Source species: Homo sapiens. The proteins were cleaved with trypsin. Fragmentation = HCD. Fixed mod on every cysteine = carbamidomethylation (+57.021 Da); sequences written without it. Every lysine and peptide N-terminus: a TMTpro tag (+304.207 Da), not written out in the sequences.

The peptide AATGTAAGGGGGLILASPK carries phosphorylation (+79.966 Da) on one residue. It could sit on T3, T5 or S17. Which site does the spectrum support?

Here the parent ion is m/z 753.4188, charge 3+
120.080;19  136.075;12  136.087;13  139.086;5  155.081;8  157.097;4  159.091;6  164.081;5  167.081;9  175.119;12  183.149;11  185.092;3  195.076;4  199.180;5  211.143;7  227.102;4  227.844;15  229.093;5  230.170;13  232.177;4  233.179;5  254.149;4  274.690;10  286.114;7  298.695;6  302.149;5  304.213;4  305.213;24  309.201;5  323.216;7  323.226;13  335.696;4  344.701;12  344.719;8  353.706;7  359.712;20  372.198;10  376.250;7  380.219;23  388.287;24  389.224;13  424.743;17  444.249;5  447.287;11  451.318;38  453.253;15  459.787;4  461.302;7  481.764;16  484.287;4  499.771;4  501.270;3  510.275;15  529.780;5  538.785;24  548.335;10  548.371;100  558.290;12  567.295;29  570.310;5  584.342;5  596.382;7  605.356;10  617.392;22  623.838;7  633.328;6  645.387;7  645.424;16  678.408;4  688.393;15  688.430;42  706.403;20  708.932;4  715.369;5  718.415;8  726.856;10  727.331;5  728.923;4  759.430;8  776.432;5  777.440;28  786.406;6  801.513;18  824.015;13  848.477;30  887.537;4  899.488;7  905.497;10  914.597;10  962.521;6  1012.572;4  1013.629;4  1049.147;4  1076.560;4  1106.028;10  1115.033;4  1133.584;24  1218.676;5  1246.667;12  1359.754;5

A fit to b6 at 777.440, b7 at 848.477 and b12 at 1133.584 is obtained with S17 and not with T5. Placement on S17 fits b6 at 777.440, b7 at 848.477 and b12 at 1133.584; placement on T3 does not. The site of modification is S17; the peptide is AATGTAAGGGGGLILAS(ph)PK.

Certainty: 99%
Explained peaks:
mz,ion
229.093,internal-GGGG
274.690,y2 2+
305.213,whole tag
309.201,y3-H3PO4 2+
344.719,y4-H3PO4 2+
376.250,b1
447.287,b2
451.318,y1
548.335,b3
548.371,y2
605.356,b4
617.392,y3-H3PO4
678.408,a5
688.393,b5-H2O
688.430,y4-H3PO4
706.403,b5
715.369,y3
759.430,b6-H2O
777.440,b6
786.406,y4
801.513,y5-H3PO4
848.477,b7
899.488,y5
905.497,b8
914.597,y6-H3PO4
962.521,b9
1012.572,y6
1076.560,b11
1133.584,b12
1218.676,a13
1246.667,b13
1359.754,b14